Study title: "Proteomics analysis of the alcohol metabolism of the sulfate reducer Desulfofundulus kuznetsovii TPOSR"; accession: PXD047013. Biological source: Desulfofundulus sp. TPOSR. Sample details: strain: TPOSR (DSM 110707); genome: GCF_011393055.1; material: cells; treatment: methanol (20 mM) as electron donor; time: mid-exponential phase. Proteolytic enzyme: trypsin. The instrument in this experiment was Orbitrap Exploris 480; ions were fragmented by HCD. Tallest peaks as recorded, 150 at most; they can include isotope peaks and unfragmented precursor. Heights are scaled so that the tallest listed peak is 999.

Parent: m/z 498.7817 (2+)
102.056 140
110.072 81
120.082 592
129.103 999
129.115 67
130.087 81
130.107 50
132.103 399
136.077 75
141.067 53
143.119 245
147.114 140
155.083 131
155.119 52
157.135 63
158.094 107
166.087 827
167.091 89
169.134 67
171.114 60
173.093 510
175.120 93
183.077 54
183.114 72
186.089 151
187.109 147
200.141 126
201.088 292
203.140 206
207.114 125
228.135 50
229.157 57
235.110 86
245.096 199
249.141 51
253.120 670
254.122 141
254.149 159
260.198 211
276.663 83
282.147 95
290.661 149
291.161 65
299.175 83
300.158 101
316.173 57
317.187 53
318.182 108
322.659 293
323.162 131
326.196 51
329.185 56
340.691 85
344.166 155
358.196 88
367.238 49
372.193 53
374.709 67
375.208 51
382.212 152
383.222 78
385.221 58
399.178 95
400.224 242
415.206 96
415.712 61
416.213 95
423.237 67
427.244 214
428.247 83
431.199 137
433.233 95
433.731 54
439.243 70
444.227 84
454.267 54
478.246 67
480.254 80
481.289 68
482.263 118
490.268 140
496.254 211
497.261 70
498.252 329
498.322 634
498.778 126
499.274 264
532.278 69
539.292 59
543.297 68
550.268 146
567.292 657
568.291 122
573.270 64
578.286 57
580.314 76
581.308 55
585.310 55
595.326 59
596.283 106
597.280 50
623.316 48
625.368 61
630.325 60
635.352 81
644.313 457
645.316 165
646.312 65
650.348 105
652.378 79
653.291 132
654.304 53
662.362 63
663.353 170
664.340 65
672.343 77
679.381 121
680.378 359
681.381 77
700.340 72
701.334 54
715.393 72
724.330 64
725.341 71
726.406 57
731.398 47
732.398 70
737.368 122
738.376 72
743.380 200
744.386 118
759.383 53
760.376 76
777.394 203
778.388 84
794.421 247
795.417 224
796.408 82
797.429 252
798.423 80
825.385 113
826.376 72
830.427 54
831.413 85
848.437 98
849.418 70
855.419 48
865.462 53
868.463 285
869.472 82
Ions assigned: 120.082 Imm-F, 129.103 y1-H2O, 130.087 y1-NH3, 130.107 y1-H2O isotope, 147.114 y1, 183.114 b2-NH3, 200.141 b2, 260.198 y2, 358.196 y3-NH3, 490.268 precursor-NH3++, 650.348 y5, 737.368 b6, 738.376 b6 isotope, 797.429 y6, 868.463 y7, 869.472 y7 isotope
Suggested sequence: KAFFQDLK, strong
Formula: C48H73N11O12
Precursor mass error: +4.8 ppm
Intensity explained: 17%
Bond coverage: 5 of 7
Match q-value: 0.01
From protein: Putative redox protein (SAMN02745219_00379, A0A1M6BCE9)
Protein positions: 175-182
Order not fixed by the main ion series: F4-D6